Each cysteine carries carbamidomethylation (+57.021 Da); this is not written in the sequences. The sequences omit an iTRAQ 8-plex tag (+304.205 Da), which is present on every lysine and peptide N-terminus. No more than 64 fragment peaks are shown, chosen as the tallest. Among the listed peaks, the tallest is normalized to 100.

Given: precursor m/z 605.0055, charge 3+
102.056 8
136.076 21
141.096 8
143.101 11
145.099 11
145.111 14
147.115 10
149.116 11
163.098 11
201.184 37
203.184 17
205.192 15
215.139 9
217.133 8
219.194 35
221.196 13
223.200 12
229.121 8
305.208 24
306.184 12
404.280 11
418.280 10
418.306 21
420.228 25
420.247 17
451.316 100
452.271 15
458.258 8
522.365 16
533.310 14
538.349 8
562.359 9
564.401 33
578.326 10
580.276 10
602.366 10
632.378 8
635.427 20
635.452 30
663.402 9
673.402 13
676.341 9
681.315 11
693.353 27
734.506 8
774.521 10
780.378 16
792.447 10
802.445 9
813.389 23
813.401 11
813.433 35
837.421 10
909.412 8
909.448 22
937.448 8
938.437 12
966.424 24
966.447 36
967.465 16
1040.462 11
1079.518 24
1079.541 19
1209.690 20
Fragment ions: y1 +K = 451.316; y2 +I = 564.401; y4 +VA = 734.506; b2 +LC = 578.326; b3 +D = 693.353; b4 +S = 780.378; b6 +GE = 966.447; b7 +L = 1079.541; imm E = 102.056
Likeliest peptide: LCDSGELVAIK [probable, 90%]
Elemental formula: C65[13C]14H137N19[15N]2O24S
Precursor mass error: -18.2 ppm
Matched intensity: 24%
Bonds covered: 7 of 10
From protein: Glycogen synthase kinase-3 beta (GSK3B, A0ABI7YD29)
Order not shown by the fragments: L1-C2, G5-E6, V8-A9

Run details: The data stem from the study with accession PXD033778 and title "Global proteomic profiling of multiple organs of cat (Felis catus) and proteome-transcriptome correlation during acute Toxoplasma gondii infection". Species: Felis catus. Experimental condition: time: 7 days post-infection. Peptides were generated by digestion with trypsin. The instrument in this experiment was TripleTOF 5600.